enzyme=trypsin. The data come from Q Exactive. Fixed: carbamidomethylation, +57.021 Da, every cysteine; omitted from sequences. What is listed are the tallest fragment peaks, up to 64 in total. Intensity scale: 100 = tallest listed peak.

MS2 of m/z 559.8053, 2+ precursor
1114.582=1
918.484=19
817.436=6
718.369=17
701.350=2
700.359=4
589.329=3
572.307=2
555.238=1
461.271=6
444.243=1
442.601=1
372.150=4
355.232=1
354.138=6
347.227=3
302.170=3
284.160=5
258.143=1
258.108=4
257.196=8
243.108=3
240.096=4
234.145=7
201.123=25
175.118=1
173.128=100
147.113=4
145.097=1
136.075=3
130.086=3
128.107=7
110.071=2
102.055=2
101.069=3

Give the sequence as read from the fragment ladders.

Given a precursor m/z of 559.8053 and a charge of 2+, the neutral mass equals 1117.596 Da.

y series, read from the C-terminus, starting from water plus a proton (19.018):
y1 147.113: +128.095 = K
y2 234.145: +87.032 = S
y3 347.227: +113.082 = L/I
y4 461.271: +114.044 = N
y5 589.329: +128.058 = Q
y6 718.369: +129.040 = E
y7 817.436: +99.067 = V
y8 918.484: +101.048 = T
From: last y ion; to: whole peptide (MH+); difference: 200.12 = a gap that fits L/I + S, or T + V (order open)

b ions: N-terminus first, starting mass one proton (1.007):
b2 201.123: +200.116 = a gap that fits L/I + S, or T + V (order open)
b3 302.170: +101.047 = T

These steps get as far as (200.116 Da)TVEQNLSK, leaving the gaps open. L is written for L/I.

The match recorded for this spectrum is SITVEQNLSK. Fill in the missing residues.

- SI: calculated 200.116, observed 200.116
Its calculated mass is 1117.598 Da, and the precursor gives 1117.596.

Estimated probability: 0.99
Ion assignments: 102.055 imm. E, 130.086 y1-NH3, 147.113 y1, 173.128 a2, 201.123 b2, 234.145 y2, 240.096 int EQ-H2O, 243.108 int QN, 258.108 int EQ, 284.160 b3-H2O, 302.170 b3, 347.227 y3, 354.138 int EQN-H2O, 372.150 int EQN, 444.243 y4-NH3, 461.271 y4, 572.307 y5-NH3, 589.329 y5, 700.359 y6-H2O, 701.350 y6-NH3, 718.369 y6, 817.436 y7, 918.484 y8